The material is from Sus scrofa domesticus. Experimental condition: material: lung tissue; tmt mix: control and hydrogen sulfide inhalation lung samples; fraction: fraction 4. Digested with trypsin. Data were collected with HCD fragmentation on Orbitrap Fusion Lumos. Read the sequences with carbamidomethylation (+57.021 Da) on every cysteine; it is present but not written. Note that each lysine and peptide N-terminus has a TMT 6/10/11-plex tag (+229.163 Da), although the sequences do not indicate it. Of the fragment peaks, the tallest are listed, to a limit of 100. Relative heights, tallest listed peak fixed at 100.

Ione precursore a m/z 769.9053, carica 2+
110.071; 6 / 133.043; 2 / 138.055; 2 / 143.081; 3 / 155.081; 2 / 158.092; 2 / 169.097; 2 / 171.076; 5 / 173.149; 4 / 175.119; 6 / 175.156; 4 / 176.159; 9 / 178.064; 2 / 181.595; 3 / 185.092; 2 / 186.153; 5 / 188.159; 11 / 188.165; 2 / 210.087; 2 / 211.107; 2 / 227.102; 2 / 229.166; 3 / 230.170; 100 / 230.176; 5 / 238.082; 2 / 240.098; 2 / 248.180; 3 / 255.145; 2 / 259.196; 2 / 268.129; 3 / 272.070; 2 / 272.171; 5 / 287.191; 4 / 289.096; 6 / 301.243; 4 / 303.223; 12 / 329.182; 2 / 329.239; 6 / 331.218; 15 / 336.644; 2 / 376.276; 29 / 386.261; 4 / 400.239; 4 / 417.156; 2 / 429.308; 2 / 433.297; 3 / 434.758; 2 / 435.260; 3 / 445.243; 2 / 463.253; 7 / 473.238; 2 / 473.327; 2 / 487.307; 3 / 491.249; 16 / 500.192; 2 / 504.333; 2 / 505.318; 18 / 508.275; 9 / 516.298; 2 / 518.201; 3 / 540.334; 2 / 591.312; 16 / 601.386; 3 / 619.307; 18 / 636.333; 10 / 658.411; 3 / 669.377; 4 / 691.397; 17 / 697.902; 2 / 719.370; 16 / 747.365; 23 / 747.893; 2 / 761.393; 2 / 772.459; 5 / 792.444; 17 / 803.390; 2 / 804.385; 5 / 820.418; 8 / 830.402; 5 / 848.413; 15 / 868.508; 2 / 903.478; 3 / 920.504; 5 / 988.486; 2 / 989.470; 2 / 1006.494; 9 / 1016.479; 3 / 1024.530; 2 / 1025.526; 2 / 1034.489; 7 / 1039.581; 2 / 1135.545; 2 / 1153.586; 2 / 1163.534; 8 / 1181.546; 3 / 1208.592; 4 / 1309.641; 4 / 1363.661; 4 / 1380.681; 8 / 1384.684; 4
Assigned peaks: y1 at 376.276, y2 at 505.318, y3 at 691.397, y4 at 792.444, y5 at 920.504, y7 at 1208.592, b1 at 331.218, b2 at 491.249, b3 at 619.307, b4 at 747.365, b5 at 848.413, b6 at 1034.489, b7 at 1163.534, y2-H2O at 487.307, y5-NH3 at 903.478, b2-H2O at 473.238, b5-H2O at 830.402, b6-H2O at 1016.479, a1 at 303.223, a2 at 463.253, a3 at 591.312, a4 at 719.370, a5 at 820.418, a6 at 1006.494, a7 at 1135.545, precursor-NH3²⁺ at 761.393, int(CQQ) at 417.156, int(CQQT) at 518.201, imm C(cam) at 133.043, cleaved tag at 230.170
Candidates, best first:
* TCQQTWEK, secure, 99%
PTMs: only the fixed ones | Molecular formula: C61[13C]8H109N15[15N]2O20S | Theoretical neutral mass: 1537.7965 Da | Error: -0.3 ppm | Explained intensity: 62% | Bond coverage: 7 of 7 | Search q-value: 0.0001 | Precursor neutral mass: 1537.796 Da | Residues the ladder does not order: none